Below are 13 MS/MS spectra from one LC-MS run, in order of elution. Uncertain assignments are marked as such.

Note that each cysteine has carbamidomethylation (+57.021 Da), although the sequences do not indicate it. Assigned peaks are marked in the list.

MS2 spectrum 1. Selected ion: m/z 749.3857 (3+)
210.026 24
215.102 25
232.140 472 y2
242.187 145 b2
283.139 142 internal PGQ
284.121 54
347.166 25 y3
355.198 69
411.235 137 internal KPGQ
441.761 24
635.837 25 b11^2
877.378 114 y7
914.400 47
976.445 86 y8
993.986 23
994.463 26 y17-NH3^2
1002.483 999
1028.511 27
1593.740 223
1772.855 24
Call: LKPGQKPQETYVEQCLN(deam)GR [65%] / LKPGQKPQETYVEQCLNGR via the M+1 peak [5%]
The extra dalton could be deamidation or an isotope peak.

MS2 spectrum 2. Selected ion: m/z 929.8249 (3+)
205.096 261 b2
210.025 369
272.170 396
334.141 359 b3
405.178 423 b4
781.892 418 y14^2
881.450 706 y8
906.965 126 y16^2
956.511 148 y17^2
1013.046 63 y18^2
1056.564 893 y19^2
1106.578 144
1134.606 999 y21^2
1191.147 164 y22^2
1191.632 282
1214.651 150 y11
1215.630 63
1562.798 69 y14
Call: GFEALGVSLVIHPHNPHVPTSHANVR via the M+2 peak [90%]
Explained intensity: 79% | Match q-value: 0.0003 | Order not shown by the fragments: G1-F2, G6-V7, I11-H12, P13-N15, P16-V18, P19-R26

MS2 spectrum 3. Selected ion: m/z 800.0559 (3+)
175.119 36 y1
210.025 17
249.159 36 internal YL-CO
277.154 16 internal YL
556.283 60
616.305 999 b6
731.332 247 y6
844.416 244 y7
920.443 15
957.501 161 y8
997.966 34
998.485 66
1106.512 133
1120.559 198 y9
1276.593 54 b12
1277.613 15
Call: VKEAMGSQVCSVYLLDPETNR via the M+2 peak [90%]
Explained intensity: 85% | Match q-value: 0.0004 | Order not shown by the fragments: V1-G6, S7-V12, D16-N20

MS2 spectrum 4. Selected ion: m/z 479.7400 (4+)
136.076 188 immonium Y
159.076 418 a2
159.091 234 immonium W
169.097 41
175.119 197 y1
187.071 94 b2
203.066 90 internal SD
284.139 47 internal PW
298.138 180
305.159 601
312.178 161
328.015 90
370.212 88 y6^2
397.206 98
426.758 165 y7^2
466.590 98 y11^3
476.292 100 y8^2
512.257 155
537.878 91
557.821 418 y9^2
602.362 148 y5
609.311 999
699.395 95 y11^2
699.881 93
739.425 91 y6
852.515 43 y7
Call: DASDEPWYVLHKDLAR via the M+1 peak [99%]
Explained intensity: 50% | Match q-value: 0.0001 | Order not shown by the fragments: D1-A2, S3-E5, P6-W7, K12-A15

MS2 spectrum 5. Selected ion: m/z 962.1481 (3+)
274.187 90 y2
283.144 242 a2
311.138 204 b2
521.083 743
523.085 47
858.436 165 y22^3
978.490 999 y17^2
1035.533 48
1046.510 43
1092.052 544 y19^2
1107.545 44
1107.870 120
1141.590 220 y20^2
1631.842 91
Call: FYYQVNIPMKDAAILANCPDREVR via the M+1 peak [60%]

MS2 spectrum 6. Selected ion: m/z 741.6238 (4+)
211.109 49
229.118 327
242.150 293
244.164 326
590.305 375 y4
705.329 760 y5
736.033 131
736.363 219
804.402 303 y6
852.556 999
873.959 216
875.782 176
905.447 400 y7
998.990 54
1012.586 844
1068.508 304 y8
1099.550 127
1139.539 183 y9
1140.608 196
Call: LAEDGWNTREPEKIALAYTVDTQWR via the M+1 peak [90%]
Explained intensity: 37% | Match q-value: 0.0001 | Order not shown by the fragments: L1-L16, T22-R25

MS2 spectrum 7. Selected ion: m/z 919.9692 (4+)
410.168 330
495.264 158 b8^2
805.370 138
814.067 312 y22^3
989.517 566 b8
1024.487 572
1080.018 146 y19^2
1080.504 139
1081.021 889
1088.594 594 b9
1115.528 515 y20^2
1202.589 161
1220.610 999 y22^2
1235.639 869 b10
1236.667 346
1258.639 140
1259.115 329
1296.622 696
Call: KHYLGLNYVFPIASDQSLTLDFNGYKSDINNK via the M+2 peak [60%]

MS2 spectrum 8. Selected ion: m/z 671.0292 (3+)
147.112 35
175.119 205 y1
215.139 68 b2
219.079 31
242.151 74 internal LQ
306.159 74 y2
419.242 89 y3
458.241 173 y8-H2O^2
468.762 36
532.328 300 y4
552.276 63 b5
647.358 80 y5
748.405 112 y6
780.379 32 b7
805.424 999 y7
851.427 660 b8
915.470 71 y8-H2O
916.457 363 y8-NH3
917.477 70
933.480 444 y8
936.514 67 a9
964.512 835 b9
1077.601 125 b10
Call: LTAEHIDALLQGTDLLMR via the M+1 peak [99%]
Explained intensity: 97% | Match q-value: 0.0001 | Order not shown by the fragments: L1-T2, A3-H5, I6-D7

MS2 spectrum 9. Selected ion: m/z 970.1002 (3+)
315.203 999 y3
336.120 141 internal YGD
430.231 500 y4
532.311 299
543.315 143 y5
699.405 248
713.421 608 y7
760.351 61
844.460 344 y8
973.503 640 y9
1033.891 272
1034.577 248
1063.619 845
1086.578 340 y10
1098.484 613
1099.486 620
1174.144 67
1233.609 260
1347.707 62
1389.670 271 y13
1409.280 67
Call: QGSGNYGYNAASGEYGDMIEMGILDPAK [85%]
Explained intensity: 52% | Order not shown by the fragments: Q1-Y15, G16-M18, G22-I23, P26-K28

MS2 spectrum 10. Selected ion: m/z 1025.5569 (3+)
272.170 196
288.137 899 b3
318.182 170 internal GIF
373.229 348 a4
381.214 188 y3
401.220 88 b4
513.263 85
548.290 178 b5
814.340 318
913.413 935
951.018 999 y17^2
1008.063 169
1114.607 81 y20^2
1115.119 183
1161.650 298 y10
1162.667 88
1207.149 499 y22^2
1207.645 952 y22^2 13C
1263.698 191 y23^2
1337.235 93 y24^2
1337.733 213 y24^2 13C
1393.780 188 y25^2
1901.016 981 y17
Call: VMGIFLGQDVIPIDLAETPQKSQLVFSK via the M+1 peak [90%]
Explained intensity: 76% | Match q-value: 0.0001 | Order not shown by the fragments: V1-G3, G7-Q8, D9-I11, P12-T18, P19-V25, F26-K28

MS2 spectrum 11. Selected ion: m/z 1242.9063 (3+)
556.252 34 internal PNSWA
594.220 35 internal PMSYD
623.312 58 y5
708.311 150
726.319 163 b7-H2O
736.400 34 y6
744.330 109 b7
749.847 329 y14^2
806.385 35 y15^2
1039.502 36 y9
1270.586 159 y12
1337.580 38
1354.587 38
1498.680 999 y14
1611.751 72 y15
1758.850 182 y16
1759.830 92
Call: STPNSWAPMSYDPAM(ox)NTVFLPMGSSSTDIYGVER via the M+2 peak [30%] / STPNSWAPM(ox)SYDPAMNTVFLPMGSSSTDIYGVER via the M+2 peak [25%]
Localization is not certain.

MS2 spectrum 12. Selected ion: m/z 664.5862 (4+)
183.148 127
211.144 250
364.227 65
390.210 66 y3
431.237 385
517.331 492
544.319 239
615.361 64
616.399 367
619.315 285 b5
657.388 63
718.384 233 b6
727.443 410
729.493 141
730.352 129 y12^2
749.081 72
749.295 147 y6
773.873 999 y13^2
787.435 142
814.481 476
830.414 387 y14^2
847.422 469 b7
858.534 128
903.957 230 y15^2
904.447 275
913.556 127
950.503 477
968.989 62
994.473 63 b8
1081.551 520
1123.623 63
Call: YRDALVEFLSARLEQLDEDSQR via the M+2 peak [90%]
Explained intensity: 38% | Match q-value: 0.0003 | Order not shown by the fragments: Y1-L5, A11-L16, D17-D19, S20-R22

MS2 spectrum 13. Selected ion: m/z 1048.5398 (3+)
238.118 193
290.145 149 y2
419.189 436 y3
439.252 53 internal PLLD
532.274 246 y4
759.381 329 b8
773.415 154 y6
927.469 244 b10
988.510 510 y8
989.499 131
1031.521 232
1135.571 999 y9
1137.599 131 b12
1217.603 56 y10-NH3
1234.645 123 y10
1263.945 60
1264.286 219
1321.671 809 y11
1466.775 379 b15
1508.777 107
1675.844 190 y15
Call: QAAVGGFQPAPLLDTPASVSVFSQQLLEDR via the M+2 peak [90%]
Explained intensity: 84% | Order not shown by the fragments: Q1-Q8, P9-A10, P11-L12, L13-T15, P16-V19, S23-Q24, Q25-L26, D29-R30

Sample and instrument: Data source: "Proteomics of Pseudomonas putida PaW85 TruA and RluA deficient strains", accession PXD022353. Sample source (organism): Pseudomonas putida KT2440. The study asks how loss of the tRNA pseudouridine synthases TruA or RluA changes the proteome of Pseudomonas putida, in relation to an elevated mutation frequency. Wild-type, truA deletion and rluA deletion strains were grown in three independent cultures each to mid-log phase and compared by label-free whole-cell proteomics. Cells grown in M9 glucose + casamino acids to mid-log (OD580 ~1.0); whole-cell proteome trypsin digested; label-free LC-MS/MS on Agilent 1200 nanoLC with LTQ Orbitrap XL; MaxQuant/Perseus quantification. Conditions of this sample: strain: PaW85 (KT2440 isogenic); material: whole cells; genotype: rluA deletion; medium: M9 glucose + casamino acids; time: mid-log phase. Enzyme used for proteolysis: trypsin. The spectra were recorded on LTQ Orbitrap XL.